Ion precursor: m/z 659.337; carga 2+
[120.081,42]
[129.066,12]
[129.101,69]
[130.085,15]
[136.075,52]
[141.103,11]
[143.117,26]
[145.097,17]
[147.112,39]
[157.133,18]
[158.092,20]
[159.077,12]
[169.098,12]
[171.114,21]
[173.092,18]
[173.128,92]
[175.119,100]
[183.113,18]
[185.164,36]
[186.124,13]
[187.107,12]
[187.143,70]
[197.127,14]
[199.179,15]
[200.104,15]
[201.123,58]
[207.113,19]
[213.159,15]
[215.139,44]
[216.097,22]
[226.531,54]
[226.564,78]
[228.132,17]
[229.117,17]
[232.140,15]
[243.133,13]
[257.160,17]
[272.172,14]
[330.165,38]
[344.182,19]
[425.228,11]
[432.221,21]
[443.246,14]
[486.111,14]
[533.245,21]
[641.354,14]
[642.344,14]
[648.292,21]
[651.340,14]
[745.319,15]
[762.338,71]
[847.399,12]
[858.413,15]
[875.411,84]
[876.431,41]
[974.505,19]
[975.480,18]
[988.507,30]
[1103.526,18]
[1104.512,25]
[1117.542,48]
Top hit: TVEIINTDAEGR
Probability correct: 0.50
Other possibilities: TVEILNTDAEGR, probability 0.50
Precursor neutral mass: 1316.659 Da
Matched peaks (first sequence): y1 (175.119) | y2 (232.140) | y4 (432.221) | y6 (648.292) | y7 (762.338) | y8 (875.411) | y9 (988.507) | y10 (1117.542) | b2 (201.123) | b3 (330.165) | b4 (443.246) | y1-NH3 (158.092) | y7-NH3 (745.319) | b2-H2O (183.113) | a2 (173.128)

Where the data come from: The sample: material: tomb wall material. Digestion enzyme: trypsin. What were the spectra measured on? Orbitrap Exploris 480.